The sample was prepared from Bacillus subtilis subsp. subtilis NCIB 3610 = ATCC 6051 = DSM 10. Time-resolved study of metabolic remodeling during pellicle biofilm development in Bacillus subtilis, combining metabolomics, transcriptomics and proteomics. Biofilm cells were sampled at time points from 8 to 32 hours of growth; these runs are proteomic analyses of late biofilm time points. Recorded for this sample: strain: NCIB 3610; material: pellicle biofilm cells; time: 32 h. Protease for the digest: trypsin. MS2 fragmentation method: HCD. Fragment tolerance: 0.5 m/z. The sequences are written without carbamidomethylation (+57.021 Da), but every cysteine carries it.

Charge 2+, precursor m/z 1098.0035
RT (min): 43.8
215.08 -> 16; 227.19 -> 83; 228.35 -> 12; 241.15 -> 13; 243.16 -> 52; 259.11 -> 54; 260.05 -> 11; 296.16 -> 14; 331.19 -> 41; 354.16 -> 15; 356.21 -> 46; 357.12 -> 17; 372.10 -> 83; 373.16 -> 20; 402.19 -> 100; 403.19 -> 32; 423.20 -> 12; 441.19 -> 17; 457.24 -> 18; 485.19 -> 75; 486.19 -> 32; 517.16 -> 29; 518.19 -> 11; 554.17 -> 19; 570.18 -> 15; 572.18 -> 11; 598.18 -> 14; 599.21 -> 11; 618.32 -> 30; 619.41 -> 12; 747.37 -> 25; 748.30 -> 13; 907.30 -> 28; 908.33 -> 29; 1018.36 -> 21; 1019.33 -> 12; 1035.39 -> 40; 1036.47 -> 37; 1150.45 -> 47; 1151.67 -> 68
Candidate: ILEELSSCLDQCETDAGVR, 0.99
PTMs: only the fixed ones
Chemical formula: C88H147N25O36S2
Theoretical neutral mass: 2193.9882 Da
Bond coverage: 12 of 18
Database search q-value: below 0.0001
Stretches of unproven order: S6-L9, G17-R19
Peak assignments:
215.08 -> 16 = unassigned; 227.19 -> 83 = b2; 228.35 -> 12 = unassigned; 241.15 -> 13 = unassigned; 243.16 -> 52 = unassigned; 259.11 -> 54 = unassigned; 260.05 -> 11 = unassigned; 296.16 -> 14 = unassigned; 331.19 -> 41 = y3; 354.16 -> 15 = unassigned; 356.21 -> 46 = b3; 357.12 -> 17 = unassigned; 372.10 -> 83 = unassigned; 373.16 -> 20 = unassigned; 402.19 -> 100 = y4; 403.19 -> 32 = y4 M+1; 423.20 -> 12 = unassigned; 441.19 -> 17 = unassigned; 457.24 -> 18 = a4; 485.19 -> 75 = b4; 486.19 -> 32 = b4 M+1; 517.16 -> 29 = y5; 518.19 -> 11 = y5 M+1; 554.17 -> 19 = unassigned; 570.18 -> 15 = unassigned; 572.18 -> 11 = unassigned; 598.18 -> 14 = b5; 599.21 -> 11 = unassigned; 618.32 -> 30 = y6; 619.41 -> 12 = y6 M+1; 747.37 -> 25 = y7; 748.30 -> 13 = y7 M+1; 907.30 -> 28 = y8; 908.33 -> 29 = unassigned; 1018.36 -> 21 = y9-NH3; 1019.33 -> 12 = y9-NH3 M+1; 1035.39 -> 40 = y9; 1036.47 -> 37 = unassigned; 1150.45 -> 47 = y10; 1151.67 -> 68 = unassigned